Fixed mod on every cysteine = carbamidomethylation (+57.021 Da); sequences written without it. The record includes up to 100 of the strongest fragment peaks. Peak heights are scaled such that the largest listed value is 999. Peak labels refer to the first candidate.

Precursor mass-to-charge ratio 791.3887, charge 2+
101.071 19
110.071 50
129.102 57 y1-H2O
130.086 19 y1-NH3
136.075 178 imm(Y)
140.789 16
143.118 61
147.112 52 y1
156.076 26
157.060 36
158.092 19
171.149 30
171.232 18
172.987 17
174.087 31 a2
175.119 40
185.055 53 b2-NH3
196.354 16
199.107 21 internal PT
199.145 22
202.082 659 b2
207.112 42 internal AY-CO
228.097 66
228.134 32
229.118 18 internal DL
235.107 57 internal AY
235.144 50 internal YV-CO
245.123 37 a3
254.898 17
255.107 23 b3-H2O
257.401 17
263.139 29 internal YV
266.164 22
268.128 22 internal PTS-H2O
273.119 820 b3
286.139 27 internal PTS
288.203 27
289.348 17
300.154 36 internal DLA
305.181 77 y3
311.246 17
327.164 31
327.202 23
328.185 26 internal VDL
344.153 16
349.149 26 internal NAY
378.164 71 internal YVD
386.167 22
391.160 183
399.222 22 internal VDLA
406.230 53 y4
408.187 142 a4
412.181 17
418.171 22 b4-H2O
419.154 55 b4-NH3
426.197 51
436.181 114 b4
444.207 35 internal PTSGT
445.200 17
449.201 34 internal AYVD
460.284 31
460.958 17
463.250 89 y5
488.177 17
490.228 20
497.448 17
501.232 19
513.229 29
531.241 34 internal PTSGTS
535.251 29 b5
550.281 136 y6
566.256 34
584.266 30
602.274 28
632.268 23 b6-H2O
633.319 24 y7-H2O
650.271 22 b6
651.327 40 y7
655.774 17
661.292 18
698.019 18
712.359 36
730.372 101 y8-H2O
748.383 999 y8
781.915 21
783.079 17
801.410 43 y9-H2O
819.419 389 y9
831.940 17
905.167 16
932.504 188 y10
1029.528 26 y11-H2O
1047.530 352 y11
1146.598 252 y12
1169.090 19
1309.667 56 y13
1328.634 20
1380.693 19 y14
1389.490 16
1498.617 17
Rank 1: SNAYVDLAPTSGTSAK
Posterior probability: 99%
Other candidates: none in contention
Molecular formula: C67H108N18O26; Calculated monoisotopic mass: 1580.7682 Da; Precursor error: -3.4 ppm; Matched intensity: 80%; Backbone bonds with an ion: 13 of 15; Observed mass: 1580.763 Da; Order not fixed by the main ion series: S1-N2, S14-A15

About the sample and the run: Sample: Homo sapiens. Sample details: clinical group: histologically normal; time: adult; material: liver; extract: basic reversed-phase peptide fractionation; method: basic reversed-phase fractionation, LTQ Orbitrap Velos; fraction: 16. Fragmentation technique: HCD.